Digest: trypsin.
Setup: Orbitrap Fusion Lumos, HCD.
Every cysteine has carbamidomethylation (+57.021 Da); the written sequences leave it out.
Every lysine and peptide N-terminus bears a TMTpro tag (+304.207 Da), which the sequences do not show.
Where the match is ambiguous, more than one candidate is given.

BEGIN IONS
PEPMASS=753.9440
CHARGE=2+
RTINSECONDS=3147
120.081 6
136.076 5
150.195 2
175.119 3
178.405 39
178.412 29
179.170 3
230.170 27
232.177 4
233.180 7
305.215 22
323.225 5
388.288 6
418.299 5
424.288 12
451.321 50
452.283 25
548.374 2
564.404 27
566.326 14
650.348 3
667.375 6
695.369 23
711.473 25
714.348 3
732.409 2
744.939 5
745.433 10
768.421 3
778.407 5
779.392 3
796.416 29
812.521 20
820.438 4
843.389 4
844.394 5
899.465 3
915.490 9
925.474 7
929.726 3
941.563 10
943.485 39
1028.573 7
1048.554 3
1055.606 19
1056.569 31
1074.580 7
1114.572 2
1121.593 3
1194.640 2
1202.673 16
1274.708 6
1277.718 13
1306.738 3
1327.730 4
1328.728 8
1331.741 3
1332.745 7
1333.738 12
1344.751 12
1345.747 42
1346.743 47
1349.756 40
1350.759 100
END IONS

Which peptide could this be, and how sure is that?
FNETFLK
How sure: 99%

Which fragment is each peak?
y1: 451.32
b5: 943.49
b6: 1056.57
b4: 796.42
y2: 564.40
y3: 711.47
b1: 452.28
b3: 695.37
intact tag: 305.22
y4: 812.52
y6: 1055.61
b2: 566.33
a1: 424.29
parent-NH3(2+): 745.43
y5: 941.56
a5: 915.49
b5-H2O: 925.47
a6: 1028.57
a3: 667.38
Imm-F: 120.08
parent-H2O(2+): 744.94
b4-H2O: 778.41
a4: 768.42
b4-NH3: 779.39